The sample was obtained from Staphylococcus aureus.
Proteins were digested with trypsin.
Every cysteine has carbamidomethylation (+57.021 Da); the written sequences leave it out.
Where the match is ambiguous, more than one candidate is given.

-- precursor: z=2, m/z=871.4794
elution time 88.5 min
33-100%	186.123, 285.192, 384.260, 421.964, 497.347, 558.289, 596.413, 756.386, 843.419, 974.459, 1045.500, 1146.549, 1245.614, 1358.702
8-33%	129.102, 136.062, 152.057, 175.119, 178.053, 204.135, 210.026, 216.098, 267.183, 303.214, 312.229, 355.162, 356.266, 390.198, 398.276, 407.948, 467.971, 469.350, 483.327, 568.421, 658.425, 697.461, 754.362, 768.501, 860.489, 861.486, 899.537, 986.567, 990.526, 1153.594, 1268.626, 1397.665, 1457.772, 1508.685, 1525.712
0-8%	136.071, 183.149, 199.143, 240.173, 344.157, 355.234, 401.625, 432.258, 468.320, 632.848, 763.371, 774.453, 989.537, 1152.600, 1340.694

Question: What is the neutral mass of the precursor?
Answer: 1740.944 Da, i.e. (m/z − 1.00728) × 2.

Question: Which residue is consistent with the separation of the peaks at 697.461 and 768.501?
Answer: The separation is 71.040, consistent with alanine (A) at residue mass 71.037.

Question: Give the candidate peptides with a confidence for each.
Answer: GKVVLVTAMSPTPAGEGK (confidence 99%)

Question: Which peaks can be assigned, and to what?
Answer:
  129.102 y1-H2O
  186.123 b2
  199.143 int VV
  204.135 y2
  267.183 b3-H2O
  285.192 b3
  312.229 int VVL
  355.162 int PAGE
  356.266 a4
  384.260 b4
  390.198 y4
  469.350 a5
  497.347 b5
  558.289 y6
  568.421 a6
  596.413 b6
  632.848 b13-NH3^2+
  697.461 b7
  756.386 y8
  768.501 b8
  843.419 y9
  899.537 b9
  974.459 y10
  986.567 b10
  1045.500 y11
  1146.549 y12
  1245.614 y13
  1340.694 y14-H2O
  1358.702 y14
  1457.772 y15
Likely co-fragmented peptide: SQQEDYESDILEKR, charge 2, m/z 870.41; its peaks: y1 175.119, b2 216.098, y2 303.214, b3 344.157, y3 432.258, y5 658.425, y7 860.489